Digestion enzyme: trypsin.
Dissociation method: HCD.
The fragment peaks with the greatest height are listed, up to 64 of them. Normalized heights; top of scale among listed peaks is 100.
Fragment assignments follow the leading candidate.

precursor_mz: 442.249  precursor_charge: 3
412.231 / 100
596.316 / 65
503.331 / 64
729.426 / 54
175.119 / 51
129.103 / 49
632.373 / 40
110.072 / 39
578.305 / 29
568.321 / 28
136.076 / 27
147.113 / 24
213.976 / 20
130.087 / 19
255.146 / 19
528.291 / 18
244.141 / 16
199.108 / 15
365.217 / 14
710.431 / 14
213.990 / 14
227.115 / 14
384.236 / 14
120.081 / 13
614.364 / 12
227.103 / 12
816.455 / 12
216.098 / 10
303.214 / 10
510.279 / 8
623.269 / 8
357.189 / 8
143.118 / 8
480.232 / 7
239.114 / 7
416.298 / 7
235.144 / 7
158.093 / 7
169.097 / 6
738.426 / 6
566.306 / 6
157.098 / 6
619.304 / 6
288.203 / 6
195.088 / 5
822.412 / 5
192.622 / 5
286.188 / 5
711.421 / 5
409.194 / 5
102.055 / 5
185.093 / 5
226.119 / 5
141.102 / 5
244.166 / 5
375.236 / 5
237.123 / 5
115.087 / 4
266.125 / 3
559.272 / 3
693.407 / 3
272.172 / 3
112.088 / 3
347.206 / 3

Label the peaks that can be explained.
- y1, 175.119
- y2, 303.214
- y3, 416.298
- y4, 503.331
- y5, 632.373
- y6, 729.426
- y6(2+), 365.217
- y7, 816.455
- b2, 244.141
- b4, 412.231
- b5(2+), 255.146
- b6, 596.316
- b8, 822.412
- y1-NH3, 158.093
- y2-NH3, 286.188
- y5-H2O, 614.364
- y6-H2O, 711.421
- b2-NH3, 227.115
- b6-H2O, 578.305
- a4, 384.236
- a6, 568.321
- internal PA-CO, 141.102
- internal PS-CO, 157.098
- internal PA, 169.097
- internal PS, 185.093
- internal PE-CO, 199.108
- internal PE, 227.103
- imm E, 102.055
- imm R-NH3, 112.088

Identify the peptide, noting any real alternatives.
SRPAPSPESIKR [0.99]

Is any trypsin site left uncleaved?
Total missed: 1 (after K11).

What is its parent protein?
ATP-dependent RNA helicase DDX54 (DDX54, Q8TDD1, Homo sapiens), residues 522 to 533.